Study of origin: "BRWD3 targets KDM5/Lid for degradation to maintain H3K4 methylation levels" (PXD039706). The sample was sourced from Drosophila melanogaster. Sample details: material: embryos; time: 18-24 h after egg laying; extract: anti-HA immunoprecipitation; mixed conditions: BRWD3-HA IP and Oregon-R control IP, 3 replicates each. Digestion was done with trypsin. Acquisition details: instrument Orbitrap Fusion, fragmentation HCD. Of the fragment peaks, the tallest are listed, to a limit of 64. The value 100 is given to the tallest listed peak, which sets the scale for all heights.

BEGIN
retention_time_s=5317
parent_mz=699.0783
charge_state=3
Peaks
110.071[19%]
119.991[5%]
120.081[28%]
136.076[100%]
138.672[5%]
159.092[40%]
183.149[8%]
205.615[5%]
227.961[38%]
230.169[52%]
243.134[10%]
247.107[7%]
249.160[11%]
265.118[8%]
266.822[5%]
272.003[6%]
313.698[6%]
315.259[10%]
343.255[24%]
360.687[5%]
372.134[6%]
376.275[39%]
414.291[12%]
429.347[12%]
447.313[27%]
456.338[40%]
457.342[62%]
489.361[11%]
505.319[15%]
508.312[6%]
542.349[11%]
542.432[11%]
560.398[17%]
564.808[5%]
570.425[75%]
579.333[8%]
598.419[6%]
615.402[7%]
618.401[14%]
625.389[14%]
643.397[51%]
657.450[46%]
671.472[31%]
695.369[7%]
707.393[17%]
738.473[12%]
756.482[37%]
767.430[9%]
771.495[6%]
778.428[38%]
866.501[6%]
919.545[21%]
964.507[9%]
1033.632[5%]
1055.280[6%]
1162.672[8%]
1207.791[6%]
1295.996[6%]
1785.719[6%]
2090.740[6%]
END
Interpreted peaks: 136.076 immonium Y, 230.169 cleaved tag, 376.275 y1, 414.291 b2, 447.313 y2, 542.349 b3, 560.398 y3, 615.402 a4, 625.389 b4-H2O, 643.397 b4, 657.450 y4, 738.473 b5-H2O, 756.482 b5, 771.495 y5, 919.545 b6
Best hit: (tmt)-ALQTIYLEYNPLAK(tmt), 98%
Mods: a TMT 6/10/11-plex tag on the N-terminus and a TMT 6/10/11-plex tag on K14
Precursor mass error: -0.0 ppm
Explained intensity: 40%
Bonds covered: 10 of 13
Source protein: Dynein axonemal assembly factor 1 homolog (sds22, Q9U3W5)
Species: Drosophila melanogaster
Neutral mass: 2094.213 Da